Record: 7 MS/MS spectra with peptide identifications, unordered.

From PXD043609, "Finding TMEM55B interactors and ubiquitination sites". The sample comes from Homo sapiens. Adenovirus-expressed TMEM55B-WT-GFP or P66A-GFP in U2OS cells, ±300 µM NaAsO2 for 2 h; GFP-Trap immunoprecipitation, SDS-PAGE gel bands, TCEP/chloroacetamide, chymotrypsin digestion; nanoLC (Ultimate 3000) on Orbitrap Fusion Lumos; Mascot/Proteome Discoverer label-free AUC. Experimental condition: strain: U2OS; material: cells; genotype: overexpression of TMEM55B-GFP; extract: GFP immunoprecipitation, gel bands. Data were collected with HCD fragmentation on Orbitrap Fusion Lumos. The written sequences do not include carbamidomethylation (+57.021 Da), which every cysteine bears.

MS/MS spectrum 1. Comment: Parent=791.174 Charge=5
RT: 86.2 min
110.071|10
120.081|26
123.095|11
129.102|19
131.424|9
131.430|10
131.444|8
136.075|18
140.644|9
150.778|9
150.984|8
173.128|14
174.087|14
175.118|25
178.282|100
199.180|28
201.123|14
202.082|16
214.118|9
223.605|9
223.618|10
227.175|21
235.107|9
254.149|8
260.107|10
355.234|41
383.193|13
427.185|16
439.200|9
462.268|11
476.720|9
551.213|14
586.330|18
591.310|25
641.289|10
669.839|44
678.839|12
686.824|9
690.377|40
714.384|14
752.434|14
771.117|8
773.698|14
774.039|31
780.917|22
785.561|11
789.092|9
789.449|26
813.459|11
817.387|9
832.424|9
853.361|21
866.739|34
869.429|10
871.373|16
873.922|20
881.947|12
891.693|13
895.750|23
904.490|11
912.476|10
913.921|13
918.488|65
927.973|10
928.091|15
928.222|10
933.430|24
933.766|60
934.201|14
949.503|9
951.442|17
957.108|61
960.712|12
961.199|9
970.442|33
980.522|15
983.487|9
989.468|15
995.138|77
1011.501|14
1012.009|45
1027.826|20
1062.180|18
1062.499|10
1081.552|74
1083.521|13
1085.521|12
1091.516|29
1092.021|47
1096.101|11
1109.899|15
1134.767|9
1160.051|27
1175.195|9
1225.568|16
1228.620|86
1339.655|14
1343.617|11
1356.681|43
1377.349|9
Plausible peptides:
#1 NSVCHTATVIANSFMHCGTTSDQFLRDNLEWLAR, fairly confident, 90%
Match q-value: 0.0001; Protein: 26S proteasome non-ATPase regulatory subunit 1 (PSMD1, Q99460)
Peak labels: y1+ (175.118); y12++ (780.917); y14++ (881.947); y17++ (1011.501); y18++ (1091.516); y19++ (1160.051); y19+++ (773.698); y20++ (1225.568); y23+++ (933.430); y24+++ (957.108); y26+++ (1027.826); b2+ (202.082); b8+ (871.373); b9+ (970.442); b10+ (1083.521); b8-H2O+ (853.361); b8-H2O++ (427.185); b9-H2O++ (476.720); a2+ (174.087); immonium H (110.071); immonium F (120.081); y19+++ isotope (774.039); y23+++ isotope (933.766); y18++ isotope (1092.021)

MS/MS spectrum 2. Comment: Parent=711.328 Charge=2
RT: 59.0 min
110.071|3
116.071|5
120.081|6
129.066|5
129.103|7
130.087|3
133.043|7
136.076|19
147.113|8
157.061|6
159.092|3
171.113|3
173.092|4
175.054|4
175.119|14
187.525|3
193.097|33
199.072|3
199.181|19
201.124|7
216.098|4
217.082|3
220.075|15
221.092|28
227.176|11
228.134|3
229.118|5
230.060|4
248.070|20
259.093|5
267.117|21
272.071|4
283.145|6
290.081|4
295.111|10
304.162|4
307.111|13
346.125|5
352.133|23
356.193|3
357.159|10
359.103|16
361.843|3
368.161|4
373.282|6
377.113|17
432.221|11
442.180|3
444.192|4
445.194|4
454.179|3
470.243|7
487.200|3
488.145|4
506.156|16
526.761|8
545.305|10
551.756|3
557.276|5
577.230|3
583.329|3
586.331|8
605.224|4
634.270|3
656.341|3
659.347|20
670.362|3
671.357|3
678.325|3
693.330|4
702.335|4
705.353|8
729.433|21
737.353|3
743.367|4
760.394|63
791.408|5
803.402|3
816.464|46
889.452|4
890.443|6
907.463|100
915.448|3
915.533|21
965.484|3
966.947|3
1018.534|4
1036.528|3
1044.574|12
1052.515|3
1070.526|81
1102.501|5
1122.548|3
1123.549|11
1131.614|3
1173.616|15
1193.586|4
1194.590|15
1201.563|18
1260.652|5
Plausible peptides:
#1 GYMYFTNLQER, confident, 99%
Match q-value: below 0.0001; Protein: Low-density lipoprotein receptor-related protein 6 (LRP6, O75581)
Peak labels: y1+ (175.119); y2+ (304.162); y3+ (432.221); y4+ (545.305); y5+ (659.347); y6+ (760.394); y7+ (907.463); y8+ (1070.526); y9+ (1201.563); b2+ (221.092); b3+ (352.133); y6-NH3+ (743.367); y7-H2O+ (889.452); y7-NH3+ (890.443); y8-H2O+ (1052.515); y8-H2O++ (526.761); a2+ (193.097); int(TN) (216.098); int(NL) (228.134); int(YM-CO) (267.117); int(YM) (295.111); int(NLQ) (356.193); int(MYF) (442.180); immonium F (120.081); immonium Y (136.076)

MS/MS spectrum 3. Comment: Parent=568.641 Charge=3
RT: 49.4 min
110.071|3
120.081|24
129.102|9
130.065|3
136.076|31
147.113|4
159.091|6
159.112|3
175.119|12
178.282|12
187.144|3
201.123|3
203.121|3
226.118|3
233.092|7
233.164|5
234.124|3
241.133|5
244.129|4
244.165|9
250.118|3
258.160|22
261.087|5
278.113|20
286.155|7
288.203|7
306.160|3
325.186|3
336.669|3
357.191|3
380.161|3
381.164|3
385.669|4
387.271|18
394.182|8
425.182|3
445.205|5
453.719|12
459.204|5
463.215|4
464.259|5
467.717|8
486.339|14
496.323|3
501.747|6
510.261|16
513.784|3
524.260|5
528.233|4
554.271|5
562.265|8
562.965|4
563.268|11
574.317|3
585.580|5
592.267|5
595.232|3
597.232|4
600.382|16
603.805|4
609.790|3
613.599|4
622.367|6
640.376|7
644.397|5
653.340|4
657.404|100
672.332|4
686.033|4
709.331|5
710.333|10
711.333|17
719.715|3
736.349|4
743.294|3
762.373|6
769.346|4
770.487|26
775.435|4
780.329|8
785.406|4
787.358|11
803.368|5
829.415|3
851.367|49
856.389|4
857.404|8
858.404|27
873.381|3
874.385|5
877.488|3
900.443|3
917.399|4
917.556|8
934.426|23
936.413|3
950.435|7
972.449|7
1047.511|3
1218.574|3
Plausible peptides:
#1 KDKGQDDFLGNVVLR, confident, 99%
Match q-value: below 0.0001; Protein: Protein unc-13 homolog D (UNC13D, Q70J99)
Peak labels: y1+ (175.119); y2+ (288.203); y3+ (387.271); y4+ (486.339); y5+ (600.382); y6+ (657.404); y7+ (770.487); y8+ (917.556); b2+ (244.129); b6+ (672.332); b6++ (336.669); b7+ (787.358); b7++ (394.182); b8+ (934.426); b8++ (467.717); b9+ (1047.511); b9++ (524.260); b11+ (1218.574); b11++ (609.790); y6-NH3+ (640.376); b2-H2O+ (226.118); b7-H2O+ (769.346); b7-NH3++ (385.669); b8-NH3+ (917.399); b8-NH3++ (459.204); precursor-NH3+++ (562.965); immonium F (120.081)

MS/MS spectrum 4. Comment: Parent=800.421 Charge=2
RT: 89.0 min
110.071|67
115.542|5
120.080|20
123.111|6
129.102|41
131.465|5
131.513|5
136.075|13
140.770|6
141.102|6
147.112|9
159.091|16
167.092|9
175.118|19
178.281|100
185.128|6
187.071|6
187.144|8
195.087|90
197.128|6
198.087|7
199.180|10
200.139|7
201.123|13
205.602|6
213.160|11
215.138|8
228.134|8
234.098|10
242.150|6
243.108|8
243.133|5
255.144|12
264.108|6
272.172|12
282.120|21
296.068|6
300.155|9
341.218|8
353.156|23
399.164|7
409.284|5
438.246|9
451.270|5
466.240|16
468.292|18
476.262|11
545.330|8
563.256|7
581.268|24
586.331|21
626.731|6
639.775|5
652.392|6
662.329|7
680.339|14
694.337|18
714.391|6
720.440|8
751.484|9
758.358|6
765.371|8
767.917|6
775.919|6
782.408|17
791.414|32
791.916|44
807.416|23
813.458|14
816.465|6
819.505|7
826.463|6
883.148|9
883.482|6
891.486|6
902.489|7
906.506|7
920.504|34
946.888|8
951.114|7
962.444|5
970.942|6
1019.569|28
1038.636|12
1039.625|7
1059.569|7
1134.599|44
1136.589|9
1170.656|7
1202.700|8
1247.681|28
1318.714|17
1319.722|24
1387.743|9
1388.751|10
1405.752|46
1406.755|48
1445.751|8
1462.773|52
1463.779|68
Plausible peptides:
#1 HGSALDVLLSMGFPR, confident, 99%
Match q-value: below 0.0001; Protein: Ubiquitin-associated and SH3 domain-containing protein B (UBASH3B, Q8TF42)
Peak labels: y1+ (175.118); y2+ (272.172); y4+ (476.262); y6+ (694.337); y7+ (807.416); y8+ (920.504); y9+ (1019.569); y10+ (1134.599); y11+ (1247.681); y12+ (1318.714); y13+ (1405.752); y14+ (1462.773); b2+ (195.087); b3+ (282.120); b4+ (353.156); b5+ (466.240); b6+ (581.268); b7+ (680.339); b9+ (906.506); y2-NH3+ (255.144); y8-H2O+ (902.489); y13-H2O+ (1387.743); y14-NH3+ (1445.751); b3-H2O+ (264.108); b6-H2O+ (563.256); b7-H2O+ (662.329); a2+ (167.092); a5+ (438.246); precursor-H2O++ (791.414); int(AL) (185.128); int(LS) (201.123); int(VL) (213.160); int(ALD) (300.155); immonium H (110.071); immonium F (120.080); precursor-H2O++ isotope (791.916); y12+ isotope (1319.722); y13-H2O+ isotope (1388.751); y13+ isotope (1406.755); y14+ isotope (1463.779)

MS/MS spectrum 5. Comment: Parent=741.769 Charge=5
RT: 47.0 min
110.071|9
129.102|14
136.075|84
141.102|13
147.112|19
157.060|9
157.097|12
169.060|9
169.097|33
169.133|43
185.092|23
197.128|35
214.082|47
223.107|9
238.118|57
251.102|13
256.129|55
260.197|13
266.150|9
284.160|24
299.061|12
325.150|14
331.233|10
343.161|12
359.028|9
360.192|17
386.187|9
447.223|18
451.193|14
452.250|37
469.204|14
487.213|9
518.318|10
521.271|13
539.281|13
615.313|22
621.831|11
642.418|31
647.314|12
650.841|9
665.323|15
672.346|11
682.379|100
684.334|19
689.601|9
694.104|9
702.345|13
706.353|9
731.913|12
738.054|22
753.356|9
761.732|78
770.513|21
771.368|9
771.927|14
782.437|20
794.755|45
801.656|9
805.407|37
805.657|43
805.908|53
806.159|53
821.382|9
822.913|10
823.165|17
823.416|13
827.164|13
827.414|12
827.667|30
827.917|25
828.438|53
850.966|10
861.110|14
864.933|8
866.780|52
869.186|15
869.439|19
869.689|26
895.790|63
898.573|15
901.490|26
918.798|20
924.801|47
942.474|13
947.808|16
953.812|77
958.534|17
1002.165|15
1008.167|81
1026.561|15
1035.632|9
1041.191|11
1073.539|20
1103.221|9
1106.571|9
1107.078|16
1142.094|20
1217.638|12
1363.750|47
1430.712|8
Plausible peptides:
#1 GSSPASPVYSSSDTVACHLTHTVPCAHQKPITALK, confident, 99%
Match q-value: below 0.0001; Protein: Sterol regulatory element-binding protein cleavage-activating protein (SCAP, Q12770)
Peak labels: y1+ (147.112); y2+ (260.197); y3+ (331.233); y6+ (642.418); y7+ (770.513); y8+ (898.573); y9+ (1035.632); y9++ (518.318); y12+ (1363.750); y12++ (682.379); y13++ (731.913); y14++ (782.437); y15++ (850.966); y16++ (901.490); y18++ (1026.561); y19++ (1106.571); y19+++ (738.054); y20++ (1142.094); y20+++ (761.732); y21+++ (794.755); y22+++ (828.438); y23+++ (866.780); y24+++ (895.790); y25+++ (924.801); y26+++ (953.812); y27+++ (1008.167); y28+++ (1041.191); y29+++ (1073.539); b6+ (487.213); y1-H2O+ (129.102); b3-H2O+ (214.082); b6-H2O+ (469.204); b8-H2O+ (665.323); int(PA-CO) (141.102); int(SP-CO) (157.097); int(PA) (169.097); int(PV-CO) (169.133); int(SP) (185.092); int(PV) (197.128); int(YS-CO) (223.107); int(SPA-H2O) (238.118); int(YS) (251.102); int(SPA) (256.129); int(SPV-H2O) (266.150); int(SPV) (284.160); int(SSPA) (343.161); int(PVY) (360.192); int(SPVY) (447.223); int(PASPV) (452.250); int(PASPVY) (615.313); immonium H (110.071); immonium Y (136.075); y19++ isotope (1107.078)

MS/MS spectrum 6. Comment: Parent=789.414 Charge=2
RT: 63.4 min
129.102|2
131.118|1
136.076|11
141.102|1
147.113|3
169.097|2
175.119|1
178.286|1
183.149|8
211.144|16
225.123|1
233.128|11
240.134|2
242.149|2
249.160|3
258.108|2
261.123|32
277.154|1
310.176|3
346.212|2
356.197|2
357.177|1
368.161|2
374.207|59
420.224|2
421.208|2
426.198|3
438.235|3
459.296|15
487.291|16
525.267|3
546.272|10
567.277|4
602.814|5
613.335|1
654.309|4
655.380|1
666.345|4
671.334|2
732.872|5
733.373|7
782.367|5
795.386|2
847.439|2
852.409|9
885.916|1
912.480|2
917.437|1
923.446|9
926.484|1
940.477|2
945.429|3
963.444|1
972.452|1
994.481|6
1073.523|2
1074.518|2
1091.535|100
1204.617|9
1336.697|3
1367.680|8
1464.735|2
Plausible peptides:
#1 IPYLPAAGEVEQYK, confident, 99%
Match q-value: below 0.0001; Protein: Protein ELFN1 (ELFN1, P0C7U0)
Peak labels: y1+ (147.113); y2+ (310.176); y3+ (438.235); y4+ (567.277); y5+ (666.345); y6+ (795.386); y7+ (852.409); y8+ (923.446); y9+ (994.481); y10+ (1091.535); y10++ (546.272); y11+ (1204.617); y11++ (602.814); y12+ (1367.680); y13+ (1464.735); y13++ (732.872); b2+ (211.144); b3+ (374.207); b4+ (487.291); b6+ (655.380); b9+ (912.480); y1-H2O+ (129.102); y3-H2O+ (420.224); y3-NH3+ (421.208); y10-H2O+ (1073.523); y10-NH3+ (1074.518); b3-H2O+ (356.197); a2+ (183.149); a3+ (346.212); a4+ (459.296); int(PA-CO) (141.102); int(PA) (169.097); int(PY-CO) (233.128); int(PAA) (240.134); int(YL-CO) (249.160); int(EQ) (258.108); int(PY) (261.123); int(YL) (277.154); int(VEQ) (357.177); int(PAAGE) (426.198); int(PAAGEV) (525.267); int(PYLPAA) (613.335); immonium Y (136.076); y13++ isotope (733.373)

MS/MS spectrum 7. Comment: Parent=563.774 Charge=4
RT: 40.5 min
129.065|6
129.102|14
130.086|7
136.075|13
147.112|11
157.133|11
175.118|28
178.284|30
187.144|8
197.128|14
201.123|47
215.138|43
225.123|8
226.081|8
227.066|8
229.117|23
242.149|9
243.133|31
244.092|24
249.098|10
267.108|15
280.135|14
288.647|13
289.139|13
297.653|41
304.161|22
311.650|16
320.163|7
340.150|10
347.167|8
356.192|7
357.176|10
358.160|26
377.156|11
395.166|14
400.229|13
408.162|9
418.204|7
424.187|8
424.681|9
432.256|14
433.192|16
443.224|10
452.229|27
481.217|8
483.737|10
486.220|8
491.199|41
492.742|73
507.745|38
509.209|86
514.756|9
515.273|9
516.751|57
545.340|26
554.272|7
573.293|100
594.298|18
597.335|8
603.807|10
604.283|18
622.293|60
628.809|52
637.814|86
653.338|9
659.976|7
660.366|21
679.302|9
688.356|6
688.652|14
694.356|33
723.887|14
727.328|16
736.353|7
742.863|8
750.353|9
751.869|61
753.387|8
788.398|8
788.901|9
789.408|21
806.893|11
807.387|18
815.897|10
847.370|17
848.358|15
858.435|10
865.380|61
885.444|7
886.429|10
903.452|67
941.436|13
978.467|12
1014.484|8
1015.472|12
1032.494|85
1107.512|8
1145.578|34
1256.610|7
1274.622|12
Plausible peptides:
#1 EHQNIQDLEIENEDLKER, confident, 99%
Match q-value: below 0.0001; Protein: Uveal autoantigen with coiled-coil domains and ankyrin repeats (UACA, Q9BZF9)
Peak labels: y1+ (175.118); y2+ (304.161); y3+ (432.256); y4+ (545.340); y5+ (660.366); y6+ (789.408); y7+ (903.452); y7++ (452.229); y8+ (1032.494); y8++ (516.751); y9+ (1145.578); y9++ (573.293); y10+ (1274.622); y10++ (637.814); y11++ (694.356); y12++ (751.869); y13++ (815.897); b2+ (267.108); b3+ (395.166); b4+ (509.209); b5+ (622.293); b5++ (311.650); b6+ (750.353); b7+ (865.380); b7++ (433.192); b8+ (978.467); b9+ (1107.512); y7-H2O+ (885.444); y7-NH3+ (886.429); y7-H2O++ (443.224); y8-H2O+ (1014.484); y8-NH3+ (1015.472); y8-H2O++ (507.745); y10-H2O+ (1256.610); y10-H2O++ (628.809); y12-H2O++ (742.863); y13-H2O++ (806.893); y13-NH3++ (807.387); b2-H2O+ (249.098); b3-H2O+ (377.156); b4-H2O+ (491.199); b5-H2O+ (604.283); b7-H2O+ (847.370); b7-NH3+ (848.358); b7-H2O++ (424.187); b7-NH3++ (424.681); b8-NH3++ (481.217); a5+ (594.298); int(DL-CO) (201.123); int(LE-CO) (215.138); int(LE-H2O) (225.123); int(DL) (229.117); int(IQ) (242.149); int(LE) (243.133); int(QD) (244.092); int(DLE-H2O) (340.150); int(QNI) (356.192); int(IQD) (357.176); int(DLE) (358.160); int(QDLE) (486.220)